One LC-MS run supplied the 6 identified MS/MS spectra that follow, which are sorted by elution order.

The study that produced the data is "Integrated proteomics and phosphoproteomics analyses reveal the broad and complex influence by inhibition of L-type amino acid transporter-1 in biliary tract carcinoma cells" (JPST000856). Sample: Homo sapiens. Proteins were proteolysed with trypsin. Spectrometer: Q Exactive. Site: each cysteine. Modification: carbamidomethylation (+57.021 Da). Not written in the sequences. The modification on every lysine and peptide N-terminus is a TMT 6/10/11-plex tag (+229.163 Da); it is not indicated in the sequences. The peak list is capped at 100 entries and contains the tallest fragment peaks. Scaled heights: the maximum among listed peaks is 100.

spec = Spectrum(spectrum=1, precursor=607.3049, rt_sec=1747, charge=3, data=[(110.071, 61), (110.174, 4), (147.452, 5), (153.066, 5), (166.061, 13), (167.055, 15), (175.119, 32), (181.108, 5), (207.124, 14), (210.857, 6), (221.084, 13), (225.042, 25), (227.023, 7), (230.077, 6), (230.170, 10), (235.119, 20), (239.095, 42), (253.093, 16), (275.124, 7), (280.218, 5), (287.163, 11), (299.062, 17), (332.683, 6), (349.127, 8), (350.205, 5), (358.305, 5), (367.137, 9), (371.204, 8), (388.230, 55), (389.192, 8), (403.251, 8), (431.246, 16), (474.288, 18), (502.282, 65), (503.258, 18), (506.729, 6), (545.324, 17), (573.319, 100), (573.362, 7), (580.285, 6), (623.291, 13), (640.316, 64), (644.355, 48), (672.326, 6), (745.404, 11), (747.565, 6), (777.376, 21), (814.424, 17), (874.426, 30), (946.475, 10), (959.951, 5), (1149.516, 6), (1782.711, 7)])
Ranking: {"GGSAAATSNPHHDNVR": "confident"}
Elemental formula: C71[13C]4H119N26[15N]O26
Calculated mass: 1818.8924 Da
Backbone bonds with an ion: 11 of 15
Species: Homo sapiens
Marked peaks:
| m/z | ion |
|---|---|
| 110.071 | imm. H |
| 175.119 | y1 |
| 207.124 | internal PH-CO |
| 230.077 | internal DN |
| 230.170 | intact tag |
| 235.119 | internal PH |
| 253.093 | internal HD |
| 275.124 | internal HH |
| 367.137 | internal HDN |
| 371.204 | y3-NH3 |
| 388.230 | y3 |
| 389.192 | y6++ |
| 403.251 | a3 |
| 431.246 | b3 |
| 474.288 | a4 |
| 502.282 | b4 |
| 503.258 | y4 |
| 545.324 | a5 |
| 573.319 | b5 |
| 623.291 | y5-NH3 |
| 640.316 | y5 |
| 644.355 | b6 |
| 745.404 | b7 |
| 777.376 | y6 |
| 814.424 | b8-H2O |
| 874.426 | y7 |
| 946.475 | b9 |

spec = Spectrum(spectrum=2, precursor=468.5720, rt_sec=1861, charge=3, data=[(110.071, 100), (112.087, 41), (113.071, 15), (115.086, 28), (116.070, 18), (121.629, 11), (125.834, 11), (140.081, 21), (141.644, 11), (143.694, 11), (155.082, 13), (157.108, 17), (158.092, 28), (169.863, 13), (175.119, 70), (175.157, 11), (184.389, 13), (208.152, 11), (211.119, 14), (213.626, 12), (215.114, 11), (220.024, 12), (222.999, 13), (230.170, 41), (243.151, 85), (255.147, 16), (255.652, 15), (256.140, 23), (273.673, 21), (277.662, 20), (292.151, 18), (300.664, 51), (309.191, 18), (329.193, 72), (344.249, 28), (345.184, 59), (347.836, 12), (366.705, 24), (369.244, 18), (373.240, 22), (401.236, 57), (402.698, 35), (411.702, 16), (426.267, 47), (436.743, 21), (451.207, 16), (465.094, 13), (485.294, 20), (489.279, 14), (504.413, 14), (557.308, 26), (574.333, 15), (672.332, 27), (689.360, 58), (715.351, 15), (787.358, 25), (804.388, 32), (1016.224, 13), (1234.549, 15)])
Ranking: {"RGMDDDRGPR": "confident"}
Elemental formula: C52[13C]4H95N20[15N]O19S
Calculated mass: 1402.6938 Da
Backbone bonds with an ion: 6 of 9
Species: Homo sapiens
Marked peaks:
| m/z | ion |
|---|---|
| 112.087 | imm. R-NH3 |
| 155.082 | internal GP |
| 157.108 | y1-H2O |
| 158.092 | y1-NH3 |
| 175.119 | y1 |
| 230.170 | intact tag |
| 243.151 | y4++ |
| 255.147 | y2-NH3 |
| 292.151 | y5-NH3++ |
| 300.664 | y5++ |
| 329.193 | y3 |
| 345.184 | b4++ |
| 402.698 | b5++ |
| 426.267 | b2-NH3 |
| 451.207 | b6-H2O++ |
| 485.294 | y4 |
| 557.308 | b3-NH3 |
| 574.333 | b3 |
| 672.332 | b4-NH3 |
| 689.360 | b4 |
| 715.351 | y6 |
| 787.358 | b5-NH3 |
| 804.388 | b5 |

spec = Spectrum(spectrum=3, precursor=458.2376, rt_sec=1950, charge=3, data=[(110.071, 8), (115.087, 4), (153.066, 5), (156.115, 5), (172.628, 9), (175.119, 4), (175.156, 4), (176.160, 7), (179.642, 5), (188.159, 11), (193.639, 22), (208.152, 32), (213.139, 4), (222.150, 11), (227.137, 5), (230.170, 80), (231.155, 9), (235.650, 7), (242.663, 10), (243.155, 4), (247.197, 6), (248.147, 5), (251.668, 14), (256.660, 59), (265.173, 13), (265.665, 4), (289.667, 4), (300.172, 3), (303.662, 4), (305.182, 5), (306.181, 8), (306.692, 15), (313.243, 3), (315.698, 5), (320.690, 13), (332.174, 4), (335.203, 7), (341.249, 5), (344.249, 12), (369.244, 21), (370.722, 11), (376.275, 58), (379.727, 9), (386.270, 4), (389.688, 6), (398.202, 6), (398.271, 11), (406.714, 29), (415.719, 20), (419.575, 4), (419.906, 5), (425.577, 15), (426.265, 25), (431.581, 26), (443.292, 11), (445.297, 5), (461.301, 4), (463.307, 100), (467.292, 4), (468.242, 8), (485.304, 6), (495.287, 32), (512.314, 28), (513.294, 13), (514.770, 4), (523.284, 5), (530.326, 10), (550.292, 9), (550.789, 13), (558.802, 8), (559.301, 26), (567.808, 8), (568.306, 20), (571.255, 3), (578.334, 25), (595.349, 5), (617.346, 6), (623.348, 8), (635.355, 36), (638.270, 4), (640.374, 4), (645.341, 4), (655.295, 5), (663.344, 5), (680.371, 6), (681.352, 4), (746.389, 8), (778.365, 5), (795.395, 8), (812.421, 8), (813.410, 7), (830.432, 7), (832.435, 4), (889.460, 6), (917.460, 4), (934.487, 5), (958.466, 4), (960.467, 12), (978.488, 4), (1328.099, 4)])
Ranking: {"RGS(ph)QGDSK": "confident"}
Elemental formula: C47[13C]8H96N15[15N]2O21P
Calculated mass: 1371.6913 Da
Backbone bonds with an ion: 6 of 7
Species: Homo sapiens
Marked peaks:
| m/z | ion |
|---|---|
| 193.639 | b1++ |
| 222.150 | b2++ |
| 230.170 | intact tag |
| 256.660 | b3-H3PO4++ |
| 289.667 | y3++ |
| 320.690 | b4-H3PO4++ |
| 376.275 | y1 |
| 386.270 | b1 |
| 406.714 | b6-H3PO4++ |
| 425.577 | prec-H3PO4+++ |
| 426.265 | b2-NH3 |
| 443.292 | b2 |
| 445.297 | y2-H2O |
| 463.307 | y2 |
| 512.314 | b3-H3PO4 |
| 578.334 | y3 |
| 617.346 | y4-H2O |
| 635.355 | y4 |
| 640.374 | b4-H3PO4 |
| 746.389 | y5-NH3 |
| 812.421 | b6-H3PO4 |
| 832.435 | y6-H3PO4 |
| 889.460 | y7-H3PO4 |

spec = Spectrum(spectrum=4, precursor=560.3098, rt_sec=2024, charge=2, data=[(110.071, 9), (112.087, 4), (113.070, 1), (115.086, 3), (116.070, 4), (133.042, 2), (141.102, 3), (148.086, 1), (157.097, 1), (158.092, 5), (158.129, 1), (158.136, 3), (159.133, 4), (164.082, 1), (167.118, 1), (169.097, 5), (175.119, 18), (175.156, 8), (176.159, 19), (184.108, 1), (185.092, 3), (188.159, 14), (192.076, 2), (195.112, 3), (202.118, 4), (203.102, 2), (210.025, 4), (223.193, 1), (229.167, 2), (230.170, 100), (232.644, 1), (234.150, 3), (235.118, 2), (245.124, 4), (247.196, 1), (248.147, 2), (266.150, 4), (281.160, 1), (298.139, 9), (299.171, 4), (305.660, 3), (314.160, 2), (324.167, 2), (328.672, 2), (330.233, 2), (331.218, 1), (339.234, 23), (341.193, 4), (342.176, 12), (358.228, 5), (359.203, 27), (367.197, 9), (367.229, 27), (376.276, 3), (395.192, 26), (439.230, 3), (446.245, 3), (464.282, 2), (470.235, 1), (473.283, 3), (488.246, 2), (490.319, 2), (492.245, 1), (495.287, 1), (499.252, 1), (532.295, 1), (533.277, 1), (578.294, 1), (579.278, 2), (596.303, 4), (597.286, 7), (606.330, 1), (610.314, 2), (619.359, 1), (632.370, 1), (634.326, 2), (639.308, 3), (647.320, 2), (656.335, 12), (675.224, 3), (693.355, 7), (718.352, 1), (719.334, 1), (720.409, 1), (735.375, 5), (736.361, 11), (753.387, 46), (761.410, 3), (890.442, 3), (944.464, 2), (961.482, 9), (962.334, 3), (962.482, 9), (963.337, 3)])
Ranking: {"HPPAEPSR": "confident"}
Elemental formula: C46[13C]4H79N14[15N]O14
Calculated mass: 1118.6035 Da
Backbone bonds with an ion: 5 of 7
Species: Homo sapiens
Marked peaks:
| m/z | ion |
|---|---|
| 110.071 | imm. H |
| 112.087 | imm. R-NH3 |
| 158.092 | y1-NH3 |
| 175.119 | y1 |
| 230.170 | intact tag |
| 245.124 | y2-NH3 |
| 266.150 | internal PPA |
| 298.139 | internal PAE |
| 328.672 | y6++ |
| 339.234 | a1 |
| 341.193 | y3-H2O |
| 342.176 | y3-NH3 |
| 359.203 | y3 |
| 367.229 | b1 |
| 395.192 | internal PPAE |
| 464.282 | b2 |
| 470.235 | y4-H2O |
| 488.246 | y4 |
| 492.245 | internal PPAEP |
| 579.278 | internal PPAEPS |
| 632.370 | b4 |
| 639.308 | y6-NH3 |
| 656.335 | y6 |
| 735.375 | y7-H2O |
| 736.361 | y7-NH3 |
| 753.387 | y7 |
| 761.410 | b5 |

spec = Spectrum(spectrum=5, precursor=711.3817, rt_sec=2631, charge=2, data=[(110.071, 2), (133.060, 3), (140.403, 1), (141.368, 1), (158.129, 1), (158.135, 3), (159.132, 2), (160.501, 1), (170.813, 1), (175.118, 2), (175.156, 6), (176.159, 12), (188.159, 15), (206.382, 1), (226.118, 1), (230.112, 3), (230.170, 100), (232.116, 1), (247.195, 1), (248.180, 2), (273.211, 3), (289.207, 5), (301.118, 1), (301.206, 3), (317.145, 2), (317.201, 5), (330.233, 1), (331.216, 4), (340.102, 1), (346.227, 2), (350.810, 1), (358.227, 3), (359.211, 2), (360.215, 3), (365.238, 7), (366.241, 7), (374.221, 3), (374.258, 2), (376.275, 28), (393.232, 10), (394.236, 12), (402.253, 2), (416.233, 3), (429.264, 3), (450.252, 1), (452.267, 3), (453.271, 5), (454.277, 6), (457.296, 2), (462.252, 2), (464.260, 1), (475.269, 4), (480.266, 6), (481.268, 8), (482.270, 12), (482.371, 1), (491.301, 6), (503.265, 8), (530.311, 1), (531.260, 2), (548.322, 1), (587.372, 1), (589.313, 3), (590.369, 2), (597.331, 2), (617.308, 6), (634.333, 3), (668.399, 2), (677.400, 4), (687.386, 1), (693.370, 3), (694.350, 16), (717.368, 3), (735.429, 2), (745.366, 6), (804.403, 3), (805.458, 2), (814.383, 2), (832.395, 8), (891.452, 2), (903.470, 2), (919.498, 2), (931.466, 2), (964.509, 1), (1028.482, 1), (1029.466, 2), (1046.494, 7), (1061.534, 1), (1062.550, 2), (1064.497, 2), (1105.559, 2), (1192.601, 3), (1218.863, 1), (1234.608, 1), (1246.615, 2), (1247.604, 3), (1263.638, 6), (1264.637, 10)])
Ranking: {"SGENQSVDK": "probable"}
Elemental formula: C53[13C]8H102N14[15N]2O22
Calculated mass: 1420.7564 Da
Backbone bonds with an ion: 8 of 8
Species: Homo sapiens
Marked peaks:
| m/z | ion |
|---|---|
| 230.170 | intact tag |
| 289.207 | a1 |
| 317.201 | b1 |
| 346.227 | a2 |
| 374.221 | b2 |
| 376.275 | y1 |
| 475.269 | a3 |
| 491.301 | y2 |
| 503.265 | b3 |
| 589.313 | a4 |
| 590.369 | y3 |
| 617.308 | b4 |
| 677.400 | y4 |
| 717.368 | a5 |
| 745.366 | b5 |
| 804.403 | a6 |
| 805.458 | y5 |
| 814.383 | b6-H2O |
| 832.395 | b6 |
| 903.470 | a7 |
| 919.498 | y6 |
| 931.466 | b7 |
| 1028.482 | b8-H2O |
| 1029.466 | b8-NH3 |
| 1046.494 | b8 |
| 1105.559 | y8 |

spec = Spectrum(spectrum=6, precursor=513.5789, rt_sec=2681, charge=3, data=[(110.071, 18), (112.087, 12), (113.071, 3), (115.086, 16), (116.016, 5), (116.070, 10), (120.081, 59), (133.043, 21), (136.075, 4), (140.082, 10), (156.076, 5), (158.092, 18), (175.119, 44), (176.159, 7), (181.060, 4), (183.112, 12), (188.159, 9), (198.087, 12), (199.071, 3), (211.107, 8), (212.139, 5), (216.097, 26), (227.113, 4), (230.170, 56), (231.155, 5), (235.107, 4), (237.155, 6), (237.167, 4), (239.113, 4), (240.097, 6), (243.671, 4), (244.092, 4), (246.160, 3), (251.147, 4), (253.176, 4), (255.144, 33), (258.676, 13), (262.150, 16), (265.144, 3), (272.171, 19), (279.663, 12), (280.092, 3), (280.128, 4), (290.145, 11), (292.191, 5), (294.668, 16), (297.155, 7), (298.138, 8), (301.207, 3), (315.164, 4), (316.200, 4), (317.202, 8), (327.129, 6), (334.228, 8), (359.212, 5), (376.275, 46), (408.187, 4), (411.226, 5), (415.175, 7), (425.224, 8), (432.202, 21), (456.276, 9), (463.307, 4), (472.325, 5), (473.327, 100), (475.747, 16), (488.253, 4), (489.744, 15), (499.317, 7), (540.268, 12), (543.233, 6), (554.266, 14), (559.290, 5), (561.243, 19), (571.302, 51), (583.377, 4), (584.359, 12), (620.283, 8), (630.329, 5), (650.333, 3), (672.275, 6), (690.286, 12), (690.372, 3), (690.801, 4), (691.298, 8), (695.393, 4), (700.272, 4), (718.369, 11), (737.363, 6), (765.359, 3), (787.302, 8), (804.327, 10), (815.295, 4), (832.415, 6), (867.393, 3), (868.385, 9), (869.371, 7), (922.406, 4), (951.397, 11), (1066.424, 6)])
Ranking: {"SRDFNEECPR": "confident"}
Elemental formula: C60[13C]4H100N19[15N]O22S
Calculated mass: 1537.7146 Da
Backbone bonds with an ion: 9 of 9
Species: Homo sapiens
Marked peaks:
| m/z | ion |
|---|---|
| 112.087 | imm. R-NH3 |
| 120.081 | imm. F |
| 133.043 | imm. C(cam) |
| 158.092 | y1-NH3 |
| 175.119 | y1 |
| 230.170 | intact tag |
| 237.155 | b2++ |
| 255.144 | y2-NH3 |
| 272.171 | y2 |
| 294.668 | b3++ |
| 317.202 | b1 |
| 415.175 | y3-NH3 |
| 425.224 | b5++ |
| 432.202 | y3 |
| 456.276 | b2-NH3 |
| 489.744 | b6++ |
| 543.233 | y4-H2O |
| 554.266 | b7++ |
| 561.243 | y4 |
| 571.302 | b3-NH3 |
| 672.275 | y5-H2O |
| 690.286 | y5 |
| 718.369 | b4-NH3 |
| 787.302 | y6-NH3 |
| 804.327 | y6 |
| 832.415 | b5-NH3 |
| 951.397 | y7 |
| 1066.424 | y8 |